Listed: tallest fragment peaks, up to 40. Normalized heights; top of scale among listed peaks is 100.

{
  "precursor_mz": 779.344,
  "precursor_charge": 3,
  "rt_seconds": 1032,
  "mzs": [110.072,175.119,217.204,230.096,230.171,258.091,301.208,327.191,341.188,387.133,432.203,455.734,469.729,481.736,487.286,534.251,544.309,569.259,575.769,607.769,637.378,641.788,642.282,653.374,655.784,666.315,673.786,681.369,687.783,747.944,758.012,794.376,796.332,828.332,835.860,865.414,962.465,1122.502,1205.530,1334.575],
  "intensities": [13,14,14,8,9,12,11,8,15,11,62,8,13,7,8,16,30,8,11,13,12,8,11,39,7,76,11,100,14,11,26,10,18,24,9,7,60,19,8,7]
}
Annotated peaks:
110.072 → immonium H
175.119 → y1
230.096 → int(PC[Carbamidomethyl]-CO)
230.171 → tag ion
258.091 → int(PC[Carbamidomethyl])
301.208 → b1
341.188 → b4^2+
387.133 → int(PC[Carbamidomethyl]E)
432.203 → y3
469.729 → b6^2+
481.736 → y8^2+
487.286 → b2
534.251 → b7^2+
544.309 → b3
569.259 → y4
607.769 → b8^2+
653.374 → a4
666.315 → y5
681.369 → b4
687.783 → b9^2+
758.012 → p-CH4SO^3+
794.376 → y6
796.332 → y13-CH4SO^2+
828.332 → y13^2+
835.860 → b12^2+
865.414 → y7
962.465 → y8
1122.502 → y9
1205.530 → y10-CH4SO
1334.575 → y11-CH4SO
Possible peptides:
* [TMT6plex]-AWGHPC[Carbamidomethyl]EM[Oxidation]C[Carbamidomethyl]PAQPHPC[Carbamidomethyl]R, probability 0.99
Mods: a TMT 6/10/11-plex tag on the N-terminus, carbamidomethylation on C6, oxidation on M8, carbamidomethylation on C9 and carbamidomethylation on C16; Matched intensity: 87%; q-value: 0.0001; Protein match: Fibrillin-1 (Fbn1, A6HPX0); Location: 216-232; Protein's organism: Rattus norvegicus; Order not fixed by the main ion series: P5-C6, P15-C16

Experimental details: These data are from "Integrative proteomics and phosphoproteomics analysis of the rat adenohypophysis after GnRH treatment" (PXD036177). Biological source: Rattus norvegicus. Sample conditions: material: adenohypophysis; multiplexed conditions: negative control and GnRH (gonadorelin) treated. Digestion: trypsin. Fragmentation: HCD; instrument: Q Exactive HF.